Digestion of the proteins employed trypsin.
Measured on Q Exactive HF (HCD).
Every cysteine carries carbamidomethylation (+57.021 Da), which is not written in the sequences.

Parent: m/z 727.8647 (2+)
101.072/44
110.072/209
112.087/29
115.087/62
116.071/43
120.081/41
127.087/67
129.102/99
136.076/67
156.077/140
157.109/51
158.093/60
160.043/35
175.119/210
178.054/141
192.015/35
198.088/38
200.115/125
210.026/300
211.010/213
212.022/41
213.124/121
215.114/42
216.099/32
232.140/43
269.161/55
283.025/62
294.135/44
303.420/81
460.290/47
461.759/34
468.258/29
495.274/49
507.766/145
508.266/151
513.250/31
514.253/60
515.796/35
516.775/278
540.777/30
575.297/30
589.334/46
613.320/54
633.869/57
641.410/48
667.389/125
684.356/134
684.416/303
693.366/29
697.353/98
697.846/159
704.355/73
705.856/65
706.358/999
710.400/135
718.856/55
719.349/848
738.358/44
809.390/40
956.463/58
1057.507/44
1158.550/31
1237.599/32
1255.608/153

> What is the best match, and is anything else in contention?
[Carbamyl]-RPTTFAYQSQGR - high, 90%

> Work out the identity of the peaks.
719.349: prec-NH3²⁺
175.119: y1
1255.608: y11
200.115: b1
136.076: Imm-Y
158.093: y1-NH3
956.463: y8
718.856: prec-H2O²⁺
157.109: y1-H2O
1057.507: y9
738.358: y6
101.072: Imm-Q
232.140: y2
215.114: y2-NH3
120.081: Imm-F
809.390: y7
1237.599: y11-H2O
1158.550: y10
575.297: y5
112.087: Imm-R-NH3

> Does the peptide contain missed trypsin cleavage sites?
Zero missed sites.

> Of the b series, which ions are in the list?
b1.